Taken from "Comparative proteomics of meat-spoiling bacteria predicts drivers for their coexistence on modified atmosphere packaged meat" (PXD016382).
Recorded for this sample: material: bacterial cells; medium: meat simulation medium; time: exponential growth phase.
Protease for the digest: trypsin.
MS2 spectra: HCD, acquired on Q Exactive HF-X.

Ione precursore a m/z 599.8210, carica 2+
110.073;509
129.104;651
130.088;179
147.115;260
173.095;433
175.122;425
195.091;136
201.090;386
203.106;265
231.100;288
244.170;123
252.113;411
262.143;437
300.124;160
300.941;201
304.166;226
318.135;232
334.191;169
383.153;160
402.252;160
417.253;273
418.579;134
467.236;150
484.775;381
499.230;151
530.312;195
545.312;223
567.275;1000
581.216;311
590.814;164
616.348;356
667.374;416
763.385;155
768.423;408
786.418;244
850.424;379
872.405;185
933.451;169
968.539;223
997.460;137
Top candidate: TESLTHQVQR (confident, 99%)
Modifications: none
Formula: C49H83N17O18
Theoretical neutral mass: 1197.6102 Da
Share of listed intensity explained: 35%
Cleavages seen: 7 of 9
Neutral mass: 1197.627 Da
What each peak is: 110.073 = imm. H; 175.122 = y1; 203.106 = a2; 231.100 = b2; 300.124 = b3-H2O; 318.135 = b3; 334.191 = y5²⁺; 402.252 = y3; 484.775 = y8²⁺; 530.312 = y4; 590.814 = prec-H2O²⁺; 667.374 = y5; 768.423 = y6; 968.539 = y8
Probable co-eluting peptide: AEM(ox)SM(ox)AQLER (2+, m/z 599.27): 201.090 = b2; 304.166 = y2; 417.253 = y3; 545.312 = y4; 616.348 = y5; 763.385 = y6; 850.424 = y7; 997.460 = y8